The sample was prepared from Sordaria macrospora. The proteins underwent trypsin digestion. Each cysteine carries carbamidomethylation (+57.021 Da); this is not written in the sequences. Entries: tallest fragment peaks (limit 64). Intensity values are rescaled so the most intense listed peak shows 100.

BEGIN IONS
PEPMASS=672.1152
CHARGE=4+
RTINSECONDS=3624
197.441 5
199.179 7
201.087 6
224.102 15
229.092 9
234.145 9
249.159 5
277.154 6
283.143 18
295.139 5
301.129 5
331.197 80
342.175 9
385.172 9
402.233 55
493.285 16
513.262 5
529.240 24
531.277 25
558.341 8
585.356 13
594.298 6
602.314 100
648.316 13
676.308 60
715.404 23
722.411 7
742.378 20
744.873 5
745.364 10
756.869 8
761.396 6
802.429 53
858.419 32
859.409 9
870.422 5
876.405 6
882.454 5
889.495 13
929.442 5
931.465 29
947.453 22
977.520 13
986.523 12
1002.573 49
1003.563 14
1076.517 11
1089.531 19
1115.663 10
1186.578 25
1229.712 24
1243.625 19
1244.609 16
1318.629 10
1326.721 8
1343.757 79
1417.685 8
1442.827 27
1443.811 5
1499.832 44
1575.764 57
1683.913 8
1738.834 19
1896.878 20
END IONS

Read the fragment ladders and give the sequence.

From precursor m/z 672.1152 and charge 4+, the neutral mass comes to 2684.432 Da.

y series from the C-terminal end, starting value H2O + H+ (19.018):
y2 234.145: +215.127 = tentatively K + S, order unknown
y3 331.197: +97.052 = P
y4 402.233: +71.036 = A
y5 531.277: +129.044 = E
y6 602.314: +71.037 = A
y7 715.404: +113.090 = L/I
y8 802.429: +87.025 = S
y9 931.465: +129.036 = E
y11 1089.531: +158.066 = tentatively A + S, or G + T, order unknown
y12 1186.578: +97.047 = P
From the last y ion to the whole peptide (MH+): 1498.86 = an unread stretch

b ladder as read from the N-terminus, with a proton (1.007) as the base:
b 493.285: +492.278 = an unread stretch
b 889.495: +396.210 = an unread stretch
b 1002.573: +113.078 = L/I
b 1115.663: +113.090 = L/I
b 1229.712: +114.049 = N
b 1343.757: +114.045 = N
b 1442.827: +99.070 = V
b 1499.832: +57.005 = G
b 1683.913: +184.081 = tentatively P + S, order unknown

b 1683.913 plus y 1089.531 differs from the neutral mass plus two protons by 87.00 = S
b 1683.913 plus y 931.465 differs from the neutral mass plus two protons by 71.07 = A

The steps fix <gap 492.278><gap 396.210>LLNNVGPSAESLAEAP<gap 215.127>, where a mass stands for residues that they leave open. Any L could be I.

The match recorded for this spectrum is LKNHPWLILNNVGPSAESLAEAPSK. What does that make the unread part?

- LKNH: calculated 492.281, observed 492.278
- PWL: calculated 396.216, observed 396.210
- SK: calculated 215.127, observed 215.127
Whole peptide: calculated 2684.429 Da, measured 2684.432.

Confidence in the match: 0.99
Identified fragments: y6 at 602.314, y3 at 331.197, b11 at 1343.757, y4 at 402.233, y8 at 802.429, b8 at 1002.573, b13 at 1499.832, y9 at 931.465, b12 at 1442.827, y12 at 1186.578, y5 at 531.277, b10 at 1229.712, y7 at 715.404, y13 at 1243.625, y11 at 1089.531, b4 at 493.285, b18-NH3++ at 977.520, b7 at 889.495, b9 at 1115.663, y2 at 234.145, internal NN at 229.092, internal LNN at 342.175, internal PSAE at 385.172, b9++ at 558.341, b15 at 1683.913, b11-NH3 at 1326.721, internal AE at 201.087, y5-H2O at 513.262
Likely co-fragmented peptide: HYLDFLSAYSAVNQGHCHPELVK (4+), giving b2 at 301.129, b4 at 529.240, y5 at 585.356, b5 at 676.308, b8 at 947.453, y11 at 1318.629, y14 at 1575.764, y15 at 1738.834